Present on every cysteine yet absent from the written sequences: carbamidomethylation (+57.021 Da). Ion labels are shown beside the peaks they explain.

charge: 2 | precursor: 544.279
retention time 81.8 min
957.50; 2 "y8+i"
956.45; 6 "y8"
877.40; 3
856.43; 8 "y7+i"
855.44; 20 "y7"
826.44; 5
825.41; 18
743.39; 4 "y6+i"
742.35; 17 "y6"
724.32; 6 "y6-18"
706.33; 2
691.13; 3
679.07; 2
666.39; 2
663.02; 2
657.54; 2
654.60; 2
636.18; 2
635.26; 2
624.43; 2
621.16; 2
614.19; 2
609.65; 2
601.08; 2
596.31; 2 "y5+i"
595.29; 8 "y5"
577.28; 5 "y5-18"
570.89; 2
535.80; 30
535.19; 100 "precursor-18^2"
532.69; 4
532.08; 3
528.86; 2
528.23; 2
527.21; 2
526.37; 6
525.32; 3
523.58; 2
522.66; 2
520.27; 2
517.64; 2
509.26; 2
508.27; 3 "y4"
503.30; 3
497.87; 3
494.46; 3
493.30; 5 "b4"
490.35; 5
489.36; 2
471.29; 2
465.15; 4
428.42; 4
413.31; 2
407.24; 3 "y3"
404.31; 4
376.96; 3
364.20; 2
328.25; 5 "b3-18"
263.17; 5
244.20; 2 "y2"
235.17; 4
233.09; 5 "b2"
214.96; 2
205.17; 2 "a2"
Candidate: MTLFSTYPK
P(correct): 99%
Alternatives: nothing close
Molecular formula: C51H78N10O14S
Calculated mass: 1086.5420 Da
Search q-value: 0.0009
Observed mass: 1086.543 Da

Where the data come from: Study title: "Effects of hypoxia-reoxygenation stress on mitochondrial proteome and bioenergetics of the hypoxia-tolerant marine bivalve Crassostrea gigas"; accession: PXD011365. Organism: Magallana gigas. Sample conditions: material: gill mitochondria; extract: phosphoprotein-enriched mitochondrial proteins. Digestion: trypsin. Note that fragmentation was by CID. Expect fragment mass errors of up to 0.5 m/z.